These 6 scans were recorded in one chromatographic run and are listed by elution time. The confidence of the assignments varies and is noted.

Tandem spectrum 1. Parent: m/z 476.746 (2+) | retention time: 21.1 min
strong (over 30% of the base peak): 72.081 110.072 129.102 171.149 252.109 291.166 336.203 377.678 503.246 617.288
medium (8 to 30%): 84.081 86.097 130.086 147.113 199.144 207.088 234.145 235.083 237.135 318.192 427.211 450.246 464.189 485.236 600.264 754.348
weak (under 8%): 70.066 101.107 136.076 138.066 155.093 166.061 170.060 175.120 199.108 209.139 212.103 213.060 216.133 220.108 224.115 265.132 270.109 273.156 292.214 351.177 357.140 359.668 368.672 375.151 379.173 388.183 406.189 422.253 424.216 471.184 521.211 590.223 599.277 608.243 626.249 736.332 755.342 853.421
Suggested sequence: VVHNPDGSK
Confidence: confident
Modified residues: none
Molecular formula: C40H65N13O14
Matched intensity: 90%
Cleavages seen: 8 of 8
Neutral mass: 951.477 Da
Order taken from the database: none
Peak assignments: 377.68 y7++, 110.07 imm. H, 503.25 y5, 72.08 imm. V, 171.15 a2, 252.11 internal HN, 291.17 y3, 617.29 y6, 336.20 b3, 129.10 y1-H2O, 754.35 y7, 147.11 y1, 84.08 imm. K-NH3, 130.09 y1-NH3, 427.21 y8++, 237.14 internal VH, 464.19 internal HNPD, 199.14 b2, 485.24 y5-H2O, 450.25 b4, 234.15 y2, 600.26 y6-NH3, 318.19 b3-H2O, 351.18 internal VHN, 224.12 internal HN-CO, 406.19 y4, 368.67 y7-H2O++, 599.28 y6-H2O, 357.14 internal PDGS, 216.13 y2-H2O, 70.07 imm. P, 273.16 y3-H2O, 212.10 internal NP, 736.33 y7-H2O, 270.11 internal PDG, 209.14 internal VH-CO, 101.11 imm. K, 853.42 y8, 388.18 y4-H2O, 422.25 a4

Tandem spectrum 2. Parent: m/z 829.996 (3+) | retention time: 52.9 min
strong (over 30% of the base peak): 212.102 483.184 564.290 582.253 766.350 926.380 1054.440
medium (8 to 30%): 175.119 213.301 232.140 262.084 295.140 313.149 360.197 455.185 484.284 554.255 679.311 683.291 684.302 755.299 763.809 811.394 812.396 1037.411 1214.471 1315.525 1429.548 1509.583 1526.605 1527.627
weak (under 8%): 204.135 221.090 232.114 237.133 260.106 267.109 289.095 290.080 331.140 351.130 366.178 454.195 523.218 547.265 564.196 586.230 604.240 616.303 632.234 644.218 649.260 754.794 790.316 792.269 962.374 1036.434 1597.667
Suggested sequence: C[Carbamidomethyl]EN[Deamidated]GGLC[Carbamidomethyl]VAPNTC[Carbamidomethyl]QC[Carbamidomethyl]SDGFQGR
Confidence: fairly confident
Modified residues: carbamidomethylation on C1, deamidation on N3, carbamidomethylation on C7, carbamidomethylation on C13 and carbamidomethylation on C15
Molecular formula: C96H150N32O38S4
Matched intensity: 67%
Cleavages seen: 16 of 21
Neutral mass: 2486.966 Da
Order taken from the database: C1-E2, N3-L6, G18-F19
Peak assignments: 564.29 y5, 926.38 y8, 766.35 y7, 212.10 internal PN, 1054.44 y9, 232.14 y2, 1526.61 y13, 1214.47 y10, 360.20 y3, 313.15 internal PNT, 679.31 y6, 175.12 y1, 1315.53 y11, 1509.58 y13-NH3, 295.14 internal PNT-H2O, 262.08 a2, 755.30 y13-NH3++, 1037.41 y9-NH3, 763.81 y13++, 1429.55 y12, 455.19 y8-NH3++, 792.27 b7, 632.23 b6, 962.37 b9, 289.10 internal C[Carbamidomethyl]Q, 290.08 b2, 1036.43 y9-H2O, 232.11 internal C[Carbamidomethyl]V-CO, 1597.67 y14, 649.26 y11-H2O++, 790.32 y14-H2O++, 754.79 y13-H2O++, 604.24 a6, 547.27 y5-NH3, 260.11 internal C[Carbamidomethyl]V

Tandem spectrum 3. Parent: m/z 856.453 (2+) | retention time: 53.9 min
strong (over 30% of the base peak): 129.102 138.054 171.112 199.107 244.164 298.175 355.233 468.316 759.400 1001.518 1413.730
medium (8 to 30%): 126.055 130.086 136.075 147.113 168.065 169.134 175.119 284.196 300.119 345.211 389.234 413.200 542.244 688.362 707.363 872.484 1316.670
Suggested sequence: TPVPSDIEIAQSQTPK isolated at M+1
Confidence: confident
Modified residues: none
Molecular formula: C74H123N19O27
Matched intensity: 69%
Cleavages seen: 10 of 15
Neutral mass: 1710.891 Da (M+1 peak)
Order taken from the database: T1-P2, S5-I7, Q11-Q13
Peak assignments: 1413.73 y13, 199.11 b2, 298.18 b3, 171.11 a2, 244.16 y2, 1001.52 y9, 129.10 y1-H2O, 759.40 y7, 300.12 internal PSD, 542.24 internal PSDIE, 872.48 y8, 707.36 y13++, 688.36 y6, 147.11 y1, 413.20 internal PSDI, 1316.67 y12, 345.21 y3, 130.09 y1-NH3

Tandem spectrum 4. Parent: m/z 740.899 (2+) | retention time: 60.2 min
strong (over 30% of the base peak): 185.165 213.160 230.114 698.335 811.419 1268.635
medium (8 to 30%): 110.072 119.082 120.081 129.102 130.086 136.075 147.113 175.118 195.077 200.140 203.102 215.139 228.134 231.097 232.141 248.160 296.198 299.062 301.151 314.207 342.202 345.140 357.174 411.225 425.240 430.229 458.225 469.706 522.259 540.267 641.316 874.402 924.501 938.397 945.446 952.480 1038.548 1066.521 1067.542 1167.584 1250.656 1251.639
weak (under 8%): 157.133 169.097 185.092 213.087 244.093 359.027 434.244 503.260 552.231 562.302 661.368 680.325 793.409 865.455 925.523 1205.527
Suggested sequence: TKALNSGFVQGMVK isolated at M+1
Confidence: leaning
Alternatives: TKALN[Deamidated]SGFVQGMVK [doubtful]
Either deamidation, or the instrument picked a heavier isotope.
Neutral mass: 1479.783 Da (M+1 peak)
Peak assignments under the best match: 129.10 y1-H2O, 147.11 y1, 120.08 imm. F, 1066.52 y10, 130.09 y1-NH3, 1250.66 y12, 952.48 y9, 865.46 y8, 434.24 y4, 562.30 y5, 661.37 y6

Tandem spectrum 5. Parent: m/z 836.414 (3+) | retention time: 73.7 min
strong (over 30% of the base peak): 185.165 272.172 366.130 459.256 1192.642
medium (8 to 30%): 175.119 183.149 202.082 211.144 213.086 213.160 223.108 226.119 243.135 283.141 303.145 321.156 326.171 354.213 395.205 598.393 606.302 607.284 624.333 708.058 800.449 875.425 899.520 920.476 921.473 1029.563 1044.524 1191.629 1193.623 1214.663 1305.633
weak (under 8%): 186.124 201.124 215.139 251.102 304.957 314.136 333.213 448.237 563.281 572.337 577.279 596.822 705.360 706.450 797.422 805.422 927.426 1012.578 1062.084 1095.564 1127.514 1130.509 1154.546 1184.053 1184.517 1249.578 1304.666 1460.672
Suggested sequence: IPDIVNGDVLDNSPDHVVPN[Deamidated]GYR isolated at M+1
Confidence: leaning
Neutral mass: 2506.220 Da (M+1 peak)
Peak assignments: 326.17 b3, 183.15 a2, 607.28 y5, 175.12 y1, 211.14 b2, 395.21 y3, 321.16 y2-NH3, 805.42 y7

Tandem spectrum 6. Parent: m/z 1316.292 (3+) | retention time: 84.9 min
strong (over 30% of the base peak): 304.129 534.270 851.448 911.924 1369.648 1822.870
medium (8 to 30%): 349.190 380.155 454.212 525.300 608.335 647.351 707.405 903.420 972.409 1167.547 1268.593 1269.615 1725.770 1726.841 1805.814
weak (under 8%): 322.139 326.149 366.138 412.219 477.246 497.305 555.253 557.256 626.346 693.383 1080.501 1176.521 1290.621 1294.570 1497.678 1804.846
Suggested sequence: YASVPVTGGITVAAEGLDFGGC[Carbamidomethyl]PPMQTTSNDGFIGQMAK isolated at M+2
Confidence: fairly confident
Modified residues: carbamidomethylation on C22
Molecular formula: C171H266N44O57S3
Matched intensity: 79%
Cleavages seen: 13 of 38
Neutral mass: 3945.854 Da (M+2 peak)
Order taken from the database: Y1-S3, V4-C22, P24-M25, N30-D31, G32-F33, M37-K39
Peak assignments: 911.92 y17++, 1822.87 y17, 534.27 y5, 304.13 b3-H2O, 851.45 y8, 1369.65 y13, 525.30 internal PVTGGI, 1268.59 y12, 647.35 y6, 1167.55 y11, 349.19 y3, 454.21 internal PPMQ, 903.42 y17-NH3++, 1725.77 y16, 1805.81 y17-NH3, 322.14 b3, 1080.50 y10, 1497.68 y14, 1804.85 y17-H2O, 477.25 y4, 412.22 internal PVTGG

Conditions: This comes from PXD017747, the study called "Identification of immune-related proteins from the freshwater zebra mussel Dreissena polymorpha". Source organism: Dreissena polymorpha. Digestion enzyme: trypsin. Instrument | Q Exactive HF.